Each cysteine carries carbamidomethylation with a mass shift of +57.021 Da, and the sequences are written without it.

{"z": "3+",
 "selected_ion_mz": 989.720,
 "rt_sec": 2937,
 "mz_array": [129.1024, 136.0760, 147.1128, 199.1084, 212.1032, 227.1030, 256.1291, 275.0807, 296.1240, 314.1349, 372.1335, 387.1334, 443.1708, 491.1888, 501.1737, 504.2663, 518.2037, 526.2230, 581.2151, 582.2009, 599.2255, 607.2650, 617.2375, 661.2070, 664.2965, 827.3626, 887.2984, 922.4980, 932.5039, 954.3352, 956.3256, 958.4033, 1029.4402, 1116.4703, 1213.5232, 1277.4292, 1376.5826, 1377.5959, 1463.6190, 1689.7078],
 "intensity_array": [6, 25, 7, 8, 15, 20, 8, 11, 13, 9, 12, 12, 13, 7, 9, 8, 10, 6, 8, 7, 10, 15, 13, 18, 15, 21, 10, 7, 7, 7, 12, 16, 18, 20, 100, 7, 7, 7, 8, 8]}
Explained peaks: y1-H2O 129.1024; immonium Y 136.0760; y1 147.1128; internal PE-CO 199.1084; internal PN 212.1032; internal PE 227.1030; internal PSA 256.1291; internal NC 275.0807; internal PES-H2O 296.1240; internal PES 314.1349; internal PNC 372.1335; internal PEC 387.1334; internal PNCA 443.1708; internal PECN 501.1737; y4 504.2663; b6-H2O 599.2255; y10(2+) 607.2650; b6 617.2375; internal PECNC 661.2070; y5 664.2965; y6 827.3626; y7 958.4033; y8 1029.4402; y9 1116.4703; y10 1213.5232; b11 1277.4292; y11 1376.5826; y11 13C 1377.5959; y12 1463.6190; y14 1689.7078
Possible peptides:
* SSPNCAPECNCPESYPSAMYCDELK with an M+1 precursor, probability 90%
Elemental formula: C120H180N32O46S5; Monoisotopic mass: 2965.1333 Da; Matched intensity: 85%; Bonds covered: 12 of 24; Protein's organism: Homo sapiens; Residues whose order the peaks leave open: S1-A6, P7-C11, P12-E13, D22-L24

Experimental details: Source organism: Homo sapiens. The sample: strain: HEK293; material: cells; extract: total proteome; method: SILAC labelling; fraction: 11. Fragmentation mode: HCD.